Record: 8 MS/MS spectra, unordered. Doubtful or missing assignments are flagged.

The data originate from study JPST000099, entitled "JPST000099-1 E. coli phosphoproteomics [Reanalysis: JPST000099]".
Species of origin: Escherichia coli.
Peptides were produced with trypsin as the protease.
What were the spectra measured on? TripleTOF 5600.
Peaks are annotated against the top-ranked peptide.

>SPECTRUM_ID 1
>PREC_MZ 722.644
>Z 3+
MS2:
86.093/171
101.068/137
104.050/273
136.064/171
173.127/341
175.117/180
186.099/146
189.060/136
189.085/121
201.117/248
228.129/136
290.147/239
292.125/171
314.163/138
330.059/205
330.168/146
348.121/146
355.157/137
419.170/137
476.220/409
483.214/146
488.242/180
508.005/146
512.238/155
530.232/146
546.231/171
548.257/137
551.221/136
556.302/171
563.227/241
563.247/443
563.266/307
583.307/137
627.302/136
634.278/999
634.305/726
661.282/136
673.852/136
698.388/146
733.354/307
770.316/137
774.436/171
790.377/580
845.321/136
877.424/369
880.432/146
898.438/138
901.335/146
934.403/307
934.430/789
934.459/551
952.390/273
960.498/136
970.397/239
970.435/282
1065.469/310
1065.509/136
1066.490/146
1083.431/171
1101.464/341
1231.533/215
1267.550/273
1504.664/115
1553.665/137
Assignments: 175.12 = y1, 290.15 = y2, 476.22 = y4, 563.25 = y5, 634.28 = y6, 733.35 = y7, 790.38 = y8, 877.42 = y9, 934.43 = y10, 1065.47 = y11, 1267.55 = y13, 970.40 = b9, 1101.46 = b10, 530.23 = b5-18, 661.28 = b6-18, 952.39 = b9-18, 1083.43 = b10-18, 173.13 = a2
Peptide: TVMSEMGYAMMGSGVASGEDR, almost certain

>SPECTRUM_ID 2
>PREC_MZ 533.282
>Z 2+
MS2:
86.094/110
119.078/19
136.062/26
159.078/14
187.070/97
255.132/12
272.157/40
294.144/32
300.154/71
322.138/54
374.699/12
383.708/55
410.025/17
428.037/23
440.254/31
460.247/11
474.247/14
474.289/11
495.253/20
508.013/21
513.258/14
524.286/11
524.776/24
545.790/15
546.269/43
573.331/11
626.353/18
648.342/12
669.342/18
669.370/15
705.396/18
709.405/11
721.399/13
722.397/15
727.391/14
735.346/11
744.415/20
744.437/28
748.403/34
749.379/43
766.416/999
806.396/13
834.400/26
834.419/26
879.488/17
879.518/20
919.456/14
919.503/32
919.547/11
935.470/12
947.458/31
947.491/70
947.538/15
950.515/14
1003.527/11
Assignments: 766.42 = y6, 383.71 = y6^2, 950.52 = y8, 300.15 = b3, 919.46 = b8, 749.38 = y6-17, 272.16 = a3, 524.29 = prec-18^2, 524.78 = prec-17^2, 86.09 = imm(L/I)
Peptide: DIARFNAMK, less likely; alternatively DAIRFNAMK, less likely
The order of two neighbouring residues is in doubt.

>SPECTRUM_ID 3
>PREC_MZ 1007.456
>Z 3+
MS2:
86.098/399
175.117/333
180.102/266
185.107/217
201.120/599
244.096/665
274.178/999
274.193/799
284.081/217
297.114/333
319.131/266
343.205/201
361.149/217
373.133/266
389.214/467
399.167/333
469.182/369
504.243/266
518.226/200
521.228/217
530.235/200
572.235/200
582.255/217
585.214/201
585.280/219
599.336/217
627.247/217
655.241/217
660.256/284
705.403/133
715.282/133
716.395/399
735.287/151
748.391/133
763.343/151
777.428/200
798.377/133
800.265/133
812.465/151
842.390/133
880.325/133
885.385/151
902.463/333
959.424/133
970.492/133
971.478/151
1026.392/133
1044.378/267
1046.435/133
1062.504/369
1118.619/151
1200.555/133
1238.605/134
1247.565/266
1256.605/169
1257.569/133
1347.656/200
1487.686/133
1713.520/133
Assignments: 175.12 = y1, 274.19 = y2, 389.21 = y3, 504.24 = y4, 716.40 = y6, 902.46 = y7, 1062.50 = y8, 1247.57 = y10, 1487.69 = y12-17, 655.24 = b6-17, 1026.39 = b9-18, 373.13 = internal QDE, 518.23 = internal M(+15.99)IQE, 86.10 = imm(L/I)
Peptide: QGDQGWQDEVLM(+15.99)IQEGQC(+57.02)WVIDDVR, highly likely

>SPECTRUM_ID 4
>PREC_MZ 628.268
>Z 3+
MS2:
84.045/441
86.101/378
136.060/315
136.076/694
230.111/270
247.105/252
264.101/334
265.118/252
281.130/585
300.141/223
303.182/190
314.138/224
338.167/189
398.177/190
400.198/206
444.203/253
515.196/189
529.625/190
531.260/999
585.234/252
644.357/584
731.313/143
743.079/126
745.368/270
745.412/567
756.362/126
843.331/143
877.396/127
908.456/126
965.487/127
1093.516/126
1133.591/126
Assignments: 303.18 = y3, 531.26 = y5, 644.36 = y6, 745.41 = y7, 908.46 = y8, 965.49 = y9, 400.20 = y4-17, 84.05 = imm(E-18), 136.08 = imm(Y)
Peptide: S(+79.97)TQYETQGYTINNAGR, about even; alternatively ST(+79.97)QYETQGYTINNAGR, less likely; alternatively STQY(+79.97)ETQGYTINNAGR, less likely; alternatively STQYET(+79.97)QGYTINNAGR, less likely
The doubt is over which residue is modified.

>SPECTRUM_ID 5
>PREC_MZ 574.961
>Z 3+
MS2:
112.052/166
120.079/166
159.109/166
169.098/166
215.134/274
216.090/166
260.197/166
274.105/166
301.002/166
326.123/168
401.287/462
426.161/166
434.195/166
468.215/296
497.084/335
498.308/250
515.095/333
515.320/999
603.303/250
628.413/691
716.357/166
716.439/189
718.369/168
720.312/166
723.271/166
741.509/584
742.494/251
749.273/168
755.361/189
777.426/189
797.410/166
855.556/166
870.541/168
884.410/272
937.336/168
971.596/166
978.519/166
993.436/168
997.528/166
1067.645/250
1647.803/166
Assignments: 401.29 = y3, 515.32 = y4, 628.41 = y5, 741.51 = y6, 870.54 = y7, 971.60 = y8, 498.31 = y4-17, 169.10 = b2-98, 755.36 = b7-98, 884.41 = b8-98
Peptide: S(+79.97)VEELNTELLNLLR, almost certain

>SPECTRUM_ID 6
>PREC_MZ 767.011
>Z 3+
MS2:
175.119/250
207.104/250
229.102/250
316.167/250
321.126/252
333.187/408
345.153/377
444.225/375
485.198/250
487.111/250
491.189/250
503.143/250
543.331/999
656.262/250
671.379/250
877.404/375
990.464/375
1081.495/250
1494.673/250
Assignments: 175.12 = y1, 333.19 = y3, 543.33 = y5, 671.38 = y6, 877.40 = b8, 990.46 = b9, 316.17 = y3-17, 444.23 = internal AC(+57.02)VL
Peptide: FDGNAC(+57.02)VLLNNNS(+79.97)EQPIGTR, highly likely

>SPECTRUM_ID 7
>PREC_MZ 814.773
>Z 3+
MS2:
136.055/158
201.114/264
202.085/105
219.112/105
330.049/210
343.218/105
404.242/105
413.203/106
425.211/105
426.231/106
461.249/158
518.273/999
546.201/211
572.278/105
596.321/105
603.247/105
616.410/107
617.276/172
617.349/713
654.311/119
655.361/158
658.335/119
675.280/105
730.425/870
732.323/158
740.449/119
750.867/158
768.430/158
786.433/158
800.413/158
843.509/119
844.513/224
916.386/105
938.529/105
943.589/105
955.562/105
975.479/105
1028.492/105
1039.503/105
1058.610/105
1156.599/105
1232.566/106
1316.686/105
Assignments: 461.25 = y4, 518.27 = y5, 617.35 = y6, 730.43 = y7, 843.51 = y8, 768.43 = b8, 1156.60 = b12, 844.51 = y8 13C
Peptide: VALQDAGLSVSDIDDVILVGGQTR selected as M+1, highly likely

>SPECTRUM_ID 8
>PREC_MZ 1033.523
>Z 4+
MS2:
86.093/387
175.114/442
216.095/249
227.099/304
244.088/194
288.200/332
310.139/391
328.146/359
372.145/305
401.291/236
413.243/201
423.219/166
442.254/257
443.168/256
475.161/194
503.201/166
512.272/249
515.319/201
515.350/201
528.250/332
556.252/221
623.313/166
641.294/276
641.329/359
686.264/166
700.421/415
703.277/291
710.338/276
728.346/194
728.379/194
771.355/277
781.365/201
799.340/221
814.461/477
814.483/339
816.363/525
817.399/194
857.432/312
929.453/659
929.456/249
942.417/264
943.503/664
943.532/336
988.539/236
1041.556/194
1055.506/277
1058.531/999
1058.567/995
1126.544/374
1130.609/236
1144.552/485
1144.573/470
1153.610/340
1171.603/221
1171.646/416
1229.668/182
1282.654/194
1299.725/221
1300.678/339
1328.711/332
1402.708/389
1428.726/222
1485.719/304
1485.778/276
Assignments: 288.20 = y2, 401.29 = y3, 700.42 = y6, 814.46 = y7, 943.50 = y8, 1058.53 = y9, 1171.60 = y10, 1428.73 = y12, 1485.72 = y13, 244.09 = b2, 372.15 = b3, 503.20 = b4, 703.28 = b6, 816.36 = b7, 929.45 = b8, 1144.55 = b11, 1153.61 = y10-18, 1282.65 = y11-17, 641.33 = y11-18^2, 686.26 = b6-17, 799.34 = b7-17, 1055.51 = b10-18, 1126.54 = b11-18, 216.10 = a2
Peptide: NEQMAELLSGALAPETLAESFIAVC(+57.02)GEQLDENGQNLIR, highly likely